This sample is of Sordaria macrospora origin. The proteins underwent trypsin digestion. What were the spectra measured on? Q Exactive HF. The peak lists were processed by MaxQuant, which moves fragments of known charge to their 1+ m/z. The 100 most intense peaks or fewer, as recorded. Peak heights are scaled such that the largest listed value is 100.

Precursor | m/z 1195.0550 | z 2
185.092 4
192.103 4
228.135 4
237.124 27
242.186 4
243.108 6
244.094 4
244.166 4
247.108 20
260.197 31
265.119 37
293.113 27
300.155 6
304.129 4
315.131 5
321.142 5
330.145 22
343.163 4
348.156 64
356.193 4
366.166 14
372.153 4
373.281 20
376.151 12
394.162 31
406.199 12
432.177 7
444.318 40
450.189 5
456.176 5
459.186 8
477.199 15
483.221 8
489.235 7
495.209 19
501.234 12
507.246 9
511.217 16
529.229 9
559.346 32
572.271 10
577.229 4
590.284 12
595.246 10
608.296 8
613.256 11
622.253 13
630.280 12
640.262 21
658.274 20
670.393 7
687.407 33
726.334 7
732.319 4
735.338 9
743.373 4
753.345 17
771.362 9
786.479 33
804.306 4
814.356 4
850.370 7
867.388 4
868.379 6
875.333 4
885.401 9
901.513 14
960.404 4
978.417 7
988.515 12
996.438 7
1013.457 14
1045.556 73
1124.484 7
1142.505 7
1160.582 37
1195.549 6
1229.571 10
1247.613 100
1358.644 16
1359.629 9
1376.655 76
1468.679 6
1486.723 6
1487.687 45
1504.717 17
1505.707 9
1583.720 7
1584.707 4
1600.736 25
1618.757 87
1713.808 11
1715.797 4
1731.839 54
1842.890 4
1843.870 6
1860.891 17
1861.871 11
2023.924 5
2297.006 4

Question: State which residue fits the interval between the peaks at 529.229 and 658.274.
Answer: Gap of 129.045 observed, consistent with residue mass 129.043 for glutamate (E).

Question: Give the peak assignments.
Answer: [(260.197, "y2"), (373.281, "y3"), (444.318, "y4"), (559.346, "y5"), (687.407, "y6"), (786.479, "y7"), (1045.556, "y10"), (1160.582, "y11"), (1247.613, "y12"), (1376.655, "y13"), (1504.717, "y14"), (1618.757, "y15"), (1731.839, "y16"), (1860.891, "y17"), (265.119, "b2"), (366.166, "b3"), (529.229, "b4"), (658.274, "b5"), (771.362, "b6"), (885.401, "b7"), (1013.457, "b8"), (1142.505, "b9"), (242.186, "y2-H2O"), (1358.644, "y13-H2O"), (1359.629, "y13-NH3"), (1487.687, "y14-NH3"), (1600.736, "y15-H2O"), (1842.890, "y17-H2O"), (1843.870, "y17-NH3"), (247.108, "b2-H2O"), (348.156, "b3-H2O"), (511.217, "b4-H2O"), (640.262, "b5-H2O"), (753.345, "b6-H2O"), (867.388, "b7-H2O"), (868.379, "b7-NH3"), (996.438, "b8-NH3"), (1124.484, "b9-H2O"), (237.124, "a2"), (501.234, "a4"), (630.280, "a5"), (228.135, "internal-LN"), (243.108, "internal-NQ"), (244.094, "internal-QD"), (293.113, "internal-YE"), (300.155, "internal-DAL"), (315.131, "internal-QDA"), (343.163, "internal-DVQ"), (356.193, "internal-LNQ"), (372.153, "internal-NQE"), (376.151, "internal-TYE-H2O"), (394.162, "internal-TYE"), (406.199, "internal-YEL"), (459.186, "internal-NQES"), (495.209, "internal-TTYE"), (507.246, "internal-TYEL")]

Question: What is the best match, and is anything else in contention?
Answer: YTTYELNQESDGSDVQDALLK
Reliability: 0.99

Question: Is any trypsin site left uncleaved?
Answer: Missed cleavages: none.

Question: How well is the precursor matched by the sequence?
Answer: Theoretical m/z 1195.0557; mass error -0.6 ppm.

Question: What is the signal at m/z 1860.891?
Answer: The ion observed at m/z 1860.891 is y17. It represents the last 17 residues (ELNQESDGSDVQDALLK), charge 1+.

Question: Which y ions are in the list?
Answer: y2, y3, y4, y5, y6, y7, y10, y11, y12, y13, y14, y15, y16 and y17.